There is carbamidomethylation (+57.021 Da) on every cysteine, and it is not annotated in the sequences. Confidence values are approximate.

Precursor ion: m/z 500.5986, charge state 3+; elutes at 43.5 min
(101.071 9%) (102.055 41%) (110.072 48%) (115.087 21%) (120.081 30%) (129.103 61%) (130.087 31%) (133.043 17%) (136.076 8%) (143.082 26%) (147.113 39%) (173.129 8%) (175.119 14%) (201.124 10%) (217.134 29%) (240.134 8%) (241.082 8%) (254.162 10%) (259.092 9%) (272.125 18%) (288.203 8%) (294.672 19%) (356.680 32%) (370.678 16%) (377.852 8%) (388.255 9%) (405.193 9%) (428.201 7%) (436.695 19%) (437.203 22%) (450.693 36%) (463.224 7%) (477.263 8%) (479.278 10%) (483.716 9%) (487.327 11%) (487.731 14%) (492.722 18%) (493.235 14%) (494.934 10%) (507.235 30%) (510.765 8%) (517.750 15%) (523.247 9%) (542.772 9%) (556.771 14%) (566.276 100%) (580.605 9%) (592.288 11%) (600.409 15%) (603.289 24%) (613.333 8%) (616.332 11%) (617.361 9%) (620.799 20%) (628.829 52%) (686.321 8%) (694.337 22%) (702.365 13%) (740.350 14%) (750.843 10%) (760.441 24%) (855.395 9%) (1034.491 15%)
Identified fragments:
* 102.055 = a(1)
* 110.072 = H immonium
* 129.103 = y(1)-H2O
* 130.087 = y(1)-NH3
* 133.043 = C(cam) immonium
* 136.076 = Y immonium
* 147.113 = y(1)
* 370.678 = b(6)(2+)
* 388.255 = y(4)
* 450.693 = b(7)(2+)
* 487.327 = y(5)
* 507.235 = b(8)(2+)
* 556.771 = b(9)(2+)
* 592.288 = b(10)(2+)
* 600.409 = y(6)
* 603.289 = b(5)
* 620.799 = b(11)(2+)
* 740.350 = b(6)
* 760.441 = y(7)
Top candidate: ERPYGHCLVAGIK (99%)
Modified residues: only the fixed ones; Calculated mass: 1498.7715 Da; Share of listed intensity explained: 39%; Cleavages seen: 8 of 12; Precursor neutral mass: 1498.774 Da; Residues whose order the peaks leave open: E1-G5

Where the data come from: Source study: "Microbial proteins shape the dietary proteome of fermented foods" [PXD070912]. Recorded for this sample: material: tempeh; extract: SDS lysate, S-Trap tryptic peptides. For digestion, trypsin was used. The peptide ions were fragmented by HCD; the mass spectrometer was Orbitrap Exploris 480.